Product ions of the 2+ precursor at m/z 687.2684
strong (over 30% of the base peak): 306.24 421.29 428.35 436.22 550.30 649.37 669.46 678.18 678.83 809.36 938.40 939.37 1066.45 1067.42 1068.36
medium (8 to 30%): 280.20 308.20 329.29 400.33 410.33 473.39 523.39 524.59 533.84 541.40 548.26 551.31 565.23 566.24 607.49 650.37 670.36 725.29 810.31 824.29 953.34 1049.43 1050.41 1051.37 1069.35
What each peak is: {"y2 +MR": 306.24, "y3 +D": 421.29, "y4 +E": 550.30, "y5 +V": 649.37, "y6 +C(cam)": 809.36, "y7 +E": 938.40, "y8 +Q": 1066.45, "y8^2+": 533.84, "y9^2+ +F": 607.49, "b2 +C(cam)F": 308.20, "b3 +Q": 436.22, "b4 +E": 565.23, "b5 +C(cam)": 725.29, "b6 +V": 824.29, "b7 +E": 953.34, "y8-NH3": 1049.43, "b4-NH3": 548.26, "b8-H2O": 1050.41, "a2": 280.20, "precursor-H2O^2+": 678.18, "y4 isotope": 551.31, "b4 isotope": 566.24, "y5 isotope": 650.37, "y6 isotope": 810.31, "y7 isotope": 939.37, "y8 isotope": 1067.42}
Best match: C(cam)FQEC(cam)VEDMR (99%)
Calculated monoisotopic mass: 1372.5210 Da | Precursor mass error: +0.9 ppm | Explained intensity: 73% | From protein: Mitochondrial import inner membrane translocase subunit (CHLRE_01g033400v5, A8HQS2) | Location: 42-51 | Taxon: Chlamydomonas reinhardtii | Measured neutral mass: 1372.522 Da | Order not shown by the fragments: M9-R10

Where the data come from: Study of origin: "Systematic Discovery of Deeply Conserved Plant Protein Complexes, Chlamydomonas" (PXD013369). Sample origin: Chlamydomonas reinhardtii. The sample: run type: fraction series; material: whole cells; fraction: 50. enzyme=trypsin. Note that fragmentation was by CID. Expect fragment mass errors of up to 0.5 m/z.